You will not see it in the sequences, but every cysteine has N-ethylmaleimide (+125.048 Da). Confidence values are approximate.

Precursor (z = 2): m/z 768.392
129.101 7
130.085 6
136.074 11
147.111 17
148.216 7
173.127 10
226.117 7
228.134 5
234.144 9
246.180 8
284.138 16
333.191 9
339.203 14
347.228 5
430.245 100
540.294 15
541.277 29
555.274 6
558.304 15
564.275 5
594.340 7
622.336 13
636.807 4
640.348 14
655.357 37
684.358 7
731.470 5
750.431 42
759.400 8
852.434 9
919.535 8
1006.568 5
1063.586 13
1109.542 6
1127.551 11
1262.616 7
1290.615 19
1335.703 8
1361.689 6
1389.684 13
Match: VQQGARPDSSTYVK
Reliability: probable
Lower-ranked matches: none close
Measured neutral mass: 1534.769 Da | Cleavage: one end was not made by the enzyme | Order not shown by the fragments: V1-Q2, Q3-R6, P7-D8, S9-T11
Explained peaks:
147.111 → y1
246.180 → y2
684.358 → y6
228.134 → b2
640.348 → b6
852.434 → b8
1127.551 → b11
564.275 → b11^2+
1290.615 → b12
1389.684 → b13
129.101 → y1-H2O
130.085 → y1-NH3
622.336 → b6-H2O
1109.542 → b11-H2O
555.274 → b11-H2O^2+
636.807 → b12-H2O^2+
1262.616 → a12
1361.689 → a13
759.400 → precursor-H2O^2+
136.074 → imm(Y)

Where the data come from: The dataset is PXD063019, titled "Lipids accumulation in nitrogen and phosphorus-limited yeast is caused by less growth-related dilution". The study covers Yarrowia lipolytica and Rhodotorula toruloides. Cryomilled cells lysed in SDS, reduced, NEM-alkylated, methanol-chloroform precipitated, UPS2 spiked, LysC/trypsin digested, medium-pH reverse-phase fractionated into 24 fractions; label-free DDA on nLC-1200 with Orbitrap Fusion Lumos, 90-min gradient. Protease used: trypsin. Fragmentation was done with HCD.